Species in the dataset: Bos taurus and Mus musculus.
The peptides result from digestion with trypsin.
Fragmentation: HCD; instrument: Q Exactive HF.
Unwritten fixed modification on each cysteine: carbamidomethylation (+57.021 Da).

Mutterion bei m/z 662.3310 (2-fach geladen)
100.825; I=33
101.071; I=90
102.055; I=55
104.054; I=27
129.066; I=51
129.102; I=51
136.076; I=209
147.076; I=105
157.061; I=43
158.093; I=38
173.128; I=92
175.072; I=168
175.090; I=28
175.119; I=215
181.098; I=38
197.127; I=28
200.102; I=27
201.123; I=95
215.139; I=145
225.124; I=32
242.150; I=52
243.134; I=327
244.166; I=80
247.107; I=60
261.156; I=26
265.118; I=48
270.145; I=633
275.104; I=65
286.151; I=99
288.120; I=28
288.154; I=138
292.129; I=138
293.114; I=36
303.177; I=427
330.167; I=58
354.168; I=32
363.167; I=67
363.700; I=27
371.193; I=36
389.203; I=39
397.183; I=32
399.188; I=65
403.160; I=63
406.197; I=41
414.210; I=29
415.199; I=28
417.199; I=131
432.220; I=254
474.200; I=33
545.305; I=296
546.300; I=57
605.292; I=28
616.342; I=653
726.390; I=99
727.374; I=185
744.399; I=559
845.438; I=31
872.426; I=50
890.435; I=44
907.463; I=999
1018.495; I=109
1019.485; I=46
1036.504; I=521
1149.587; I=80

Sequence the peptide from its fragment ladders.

Charge 2+ and m/z 662.3310 put the neutral mass of the precursor at 1322.647 Da.

y ions read from the C-terminal end; the starting point is water plus a proton (19.018):
y1 175.119: +156.101 = R
y2 303.177: +128.058 = Q
y3 432.220: +129.043 = E
y4 545.305: +113.085 = L/I
y5 616.342: +71.037 = A
y6 744.399: +128.057 = Q
y7 907.463: +163.064 = Y
y8 1036.504: +129.041 = E
y9 1149.587: +113.083 = L/I
From the last y ion to the intact peptide (MH+): 174.07 = possibly S + S

b ladder, read from the N-terminal end, beginning with a proton (1.007):
b2 175.072: +174.065 = possibly S + S
b3 288.154: +113.082 = L/I
b4 417.199: +129.045 = E

The steps fix [174.065 Da]LEYQALEQR, where a mass stands for residues that they leave open. Read L as L or I.

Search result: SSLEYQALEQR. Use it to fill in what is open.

SS accounts for the 174.065 gap (calc. 174.064).
Calculated mass 1322.647 Da; observed 1322.647 Da.

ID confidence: confident
Annotation: 101.071 [imm Q], 102.055 [imm E], 136.076 [imm Y], 147.076 [a2+], 157.061 [b2-H2O+], 158.093 [y1-NH3+], 173.128 [SL-CO internal], 175.072 [b2+], 175.119 [y1+], 200.102 [QA internal], 201.123 [SL internal], 215.139 [LE-CO internal], 225.124 [LE-H2O internal], 243.134 [LE internal], 265.118 [EY-CO internal], 270.145 [b3-H2O+], 275.104 [EY-H2O internal], 286.151 [y2-NH3+], 288.154 [b3+], 292.129 [YQ internal], 293.114 [EY internal], 303.177 [y2+], 330.167 [SLE internal], 363.167 [YQA internal], 363.700 [y6-H2O++], 371.193 [LEQ internal], 389.203 [a4+], 399.188 [b4-H2O+], 406.197 [LEY internal], 414.210 [y3-H2O+], 417.199 [b4+], 432.220 [y3+], 545.305 [y4+], 616.342 [y5+], 726.390 [y6-H2O+], 727.374 [y6-NH3+], 744.399 [y6+], 890.435 [y7-NH3+], 907.463 [y7+], 1018.495 [y8-H2O+], 1019.485 [y8-NH3+], 1036.504 [y8+], 1149.587 [y9+]